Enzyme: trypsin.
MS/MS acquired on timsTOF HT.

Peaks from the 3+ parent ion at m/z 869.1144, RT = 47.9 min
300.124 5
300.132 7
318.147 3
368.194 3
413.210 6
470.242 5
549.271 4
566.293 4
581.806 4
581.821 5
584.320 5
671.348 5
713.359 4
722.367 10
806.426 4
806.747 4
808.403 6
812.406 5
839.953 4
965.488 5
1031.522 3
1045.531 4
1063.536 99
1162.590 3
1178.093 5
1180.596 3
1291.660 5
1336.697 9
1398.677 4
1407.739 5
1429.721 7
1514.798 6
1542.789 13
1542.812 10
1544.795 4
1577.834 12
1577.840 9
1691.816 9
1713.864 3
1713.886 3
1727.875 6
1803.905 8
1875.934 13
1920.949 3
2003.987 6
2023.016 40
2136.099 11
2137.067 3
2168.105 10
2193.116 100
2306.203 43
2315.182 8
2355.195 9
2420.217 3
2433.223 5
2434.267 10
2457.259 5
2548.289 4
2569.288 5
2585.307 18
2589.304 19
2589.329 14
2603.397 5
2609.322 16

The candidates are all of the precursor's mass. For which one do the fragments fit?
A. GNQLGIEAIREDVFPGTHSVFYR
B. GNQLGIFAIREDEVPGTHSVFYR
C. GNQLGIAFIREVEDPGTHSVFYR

GNQLGIFAIREDEVPGTHSVFYR, option B. b and y ion matches: 14 for A, 20 for B and 15 for C.

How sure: 99%
What each peak is:
- b3, 300.13
- b4, 413.21
- b5, 470.24
- b6-NH3, 566.29
- y10(2+), 581.81
- y4, 584.32
- y5, 671.35
- b7-NH3, 713.36
- b13(2+), 722.37
- y6, 808.40
- y9-H2O, 1045.53
- y9, 1063.54
- y10, 1162.59
- y11, 1291.66
- a14, 1514.80
- b14, 1542.79
- y14, 1691.82
- y16, 1875.93
- b19-H2O, 2003.99
- y17, 2023.02
- y18, 2136.10
- y19, 2193.12
- y20, 2306.20
- y21, 2434.27
- y22, 2548.29
Another precursor seems to contribute: FTSVFTDEVGIAPTNTGQDVVLHR (3+), giving y12 1336.70, y13 1407.74, y15 1577.84, y22 2355.20